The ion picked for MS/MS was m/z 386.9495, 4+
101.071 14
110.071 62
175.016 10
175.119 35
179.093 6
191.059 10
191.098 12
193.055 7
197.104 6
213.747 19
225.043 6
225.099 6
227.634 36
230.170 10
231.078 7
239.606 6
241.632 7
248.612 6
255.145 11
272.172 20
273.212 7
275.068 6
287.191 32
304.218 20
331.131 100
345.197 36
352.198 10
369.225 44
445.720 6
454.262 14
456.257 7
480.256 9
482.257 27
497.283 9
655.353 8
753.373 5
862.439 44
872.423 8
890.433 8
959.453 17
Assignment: [TMT6plex]-DHPSSHSAQPPR 0.99
Monoisotopic mass: 1543.7694 Da; Explained intensity: 58%; Cleavages seen: 8 of 11; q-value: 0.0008; Measured neutral mass: 1543.769 Da
Matched peaks: 175.119 [y1], 272.172 [y2], 369.225 [y3], 497.283 [y4], 655.353 [y6], 345.197 [b1], 482.257 [b2], 241.632 [b2^2], 753.373 [b5], 890.433 [b6], 445.720 [b6^2], 255.145 [y2-NH3], 352.198 [y3-NH3], 480.256 [y4-NH3], 872.423 [b6-H2O], 959.453 [b7-H2O], 454.262 [a2], 862.439 [a6], 197.104 [internal SH-CO], 225.099 [internal SH], 101.071 [immonium Q], 110.071 [immonium H], 230.170 [cleaved tag]

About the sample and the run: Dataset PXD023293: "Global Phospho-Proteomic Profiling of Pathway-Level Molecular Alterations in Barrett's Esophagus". Sample source (organism): Homo sapiens. The sample: material: esophageal biopsy; multiplexed: Barrett's esophagus, paired adjacent normal and non-Barrett's control biopsies. Proteins were cut into peptides with trypsin. Instrument = Q Exactive HF-X. Multiply charged fragments may be listed at their singly charged m/z, since the data were charge-deconvoluted.